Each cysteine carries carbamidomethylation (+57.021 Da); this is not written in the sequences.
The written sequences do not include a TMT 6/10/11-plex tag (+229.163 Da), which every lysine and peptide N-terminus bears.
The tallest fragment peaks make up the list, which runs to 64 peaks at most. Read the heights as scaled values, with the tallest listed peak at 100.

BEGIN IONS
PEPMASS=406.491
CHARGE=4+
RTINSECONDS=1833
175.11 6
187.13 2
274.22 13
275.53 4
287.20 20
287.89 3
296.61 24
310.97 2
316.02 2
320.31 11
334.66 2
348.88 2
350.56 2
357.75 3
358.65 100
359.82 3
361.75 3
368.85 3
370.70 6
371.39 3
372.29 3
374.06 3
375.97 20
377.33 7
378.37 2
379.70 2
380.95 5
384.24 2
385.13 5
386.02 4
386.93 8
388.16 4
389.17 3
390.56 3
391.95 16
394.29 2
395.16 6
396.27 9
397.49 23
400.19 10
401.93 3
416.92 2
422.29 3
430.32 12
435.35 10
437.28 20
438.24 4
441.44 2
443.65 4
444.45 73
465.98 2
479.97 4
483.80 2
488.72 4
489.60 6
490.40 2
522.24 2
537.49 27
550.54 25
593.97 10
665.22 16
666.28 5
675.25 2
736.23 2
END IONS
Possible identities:
- KYHADLYVR 99%
Formula: C70[13C]8H121N17[15N]2O18 | Monoisotopic mass: 1621.9346 Da | Matched intensity: 50% | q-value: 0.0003 | Protein's organism: Homo sapiens | Precursor neutral mass: 1621.935 Da | Order not fixed by the main ion series: K1-Y2
Annotation: 175.11 [y1]; 274.22 [y2]; 437.28 [y3]; 368.85 [y6^2+]; 375.97 [b2^2+]; 444.45 [b3^2+]; 320.31 [b4^3+]; 537.49 [b5^2+]; 358.65 [b5^3+]; 593.97 [b6^2+]; 396.27 [b6^3+]; 438.24 [y3 iso1]

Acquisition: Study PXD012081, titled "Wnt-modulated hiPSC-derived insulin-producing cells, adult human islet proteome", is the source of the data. Species of origin: Homo sapiens. Sample details: run type: fraction series; material: hiPSC-derived pancreatic endocrine cells and adult pancreatic islets (mixed in TMT pool); extract: basic pH reversed-phase peptide fraction. Protease used: trypsin. Acquisition details: instrument Orbitrap Fusion, fragmentation CID. The fragment scans are low resolution (about ±0.5 m/z).